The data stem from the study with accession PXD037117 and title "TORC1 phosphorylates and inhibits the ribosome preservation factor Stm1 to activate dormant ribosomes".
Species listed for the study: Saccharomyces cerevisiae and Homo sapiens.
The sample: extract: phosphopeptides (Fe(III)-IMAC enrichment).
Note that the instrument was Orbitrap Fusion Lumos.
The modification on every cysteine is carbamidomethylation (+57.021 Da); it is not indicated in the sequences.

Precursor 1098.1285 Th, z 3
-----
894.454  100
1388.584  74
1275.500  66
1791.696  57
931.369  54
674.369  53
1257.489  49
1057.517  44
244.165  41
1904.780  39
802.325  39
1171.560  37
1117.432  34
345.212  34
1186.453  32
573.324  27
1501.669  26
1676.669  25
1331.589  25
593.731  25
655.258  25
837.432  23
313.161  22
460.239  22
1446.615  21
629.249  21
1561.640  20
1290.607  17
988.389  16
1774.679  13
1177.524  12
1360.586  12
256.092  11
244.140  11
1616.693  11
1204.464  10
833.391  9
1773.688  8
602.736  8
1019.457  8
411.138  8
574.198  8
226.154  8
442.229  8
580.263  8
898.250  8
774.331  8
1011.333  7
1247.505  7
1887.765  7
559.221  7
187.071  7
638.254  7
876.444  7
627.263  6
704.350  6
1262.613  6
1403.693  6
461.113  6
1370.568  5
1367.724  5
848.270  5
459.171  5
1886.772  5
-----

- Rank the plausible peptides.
  RSS[Phospho]PFFEGESAILDDDDCNYGYTLDTPK - strong, 90% or RS[Phospho]SPFFEGESAILDDDDCNYGYTLDTPK - very weak, 10%

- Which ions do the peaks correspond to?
  * 894.454 = y8
* 1388.584 = b12
* 1275.500 = b11
* 1791.696 = y15
* 931.369 = b7
* 674.369 = y6
* 1257.489 = b11-H2O
* 1057.517 = y9
* 244.165 = y2
* 1904.780 = y16
* 802.325 = b6
* 1171.560 = y10
* 1117.432 = b9
* 345.212 = y3
* 1186.453 = b10-H2O
* 573.324 = y5
* 1501.669 = b13
* 1676.669 = y14
* 1331.589 = y11
* 593.731 = b10-H2O^2
* 655.258 = b5
* 837.432 = y7
* 313.161 = b3-H3PO4
* 460.239 = y4
* 1446.615 = y12
* 629.249 = b11-H2O^2
* 1561.640 = y13
* 1290.607 = b12-H3PO4
* 988.389 = b8
* 1774.679 = y15-NH3
* 1177.524 = b11-H3PO4
* 1360.586 = a12
* 244.140 = b2
* 1616.693 = b14
* 1204.464 = b10
* 833.391 = b7-H3PO4
* 1773.688 = y15-H2O
* 602.736 = b10^2
* 1019.457 = b9-H3PO4
* 411.138 = b3
* 226.154 = y2-H2O
* 442.229 = y4-H2O
* 774.331 = a6
* 1247.505 = a11
* 1887.765 = y16-NH3
* 559.221 = b9^2
* 187.071 = int(EG)
* 638.254 = b11^2
* 876.444 = y8-H2O
* 627.263 = a5
* 704.350 = b6-H3PO4
* 1403.693 = b13-H3PO4
* 461.113 = int(DDDD)
* 1370.568 = b12-H2O
* 459.171 = int(LDDD)
* 1886.772 = y16-H2O

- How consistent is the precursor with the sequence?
  m/z calculated: 1098.1270. Resulting error: +1.4 ppm.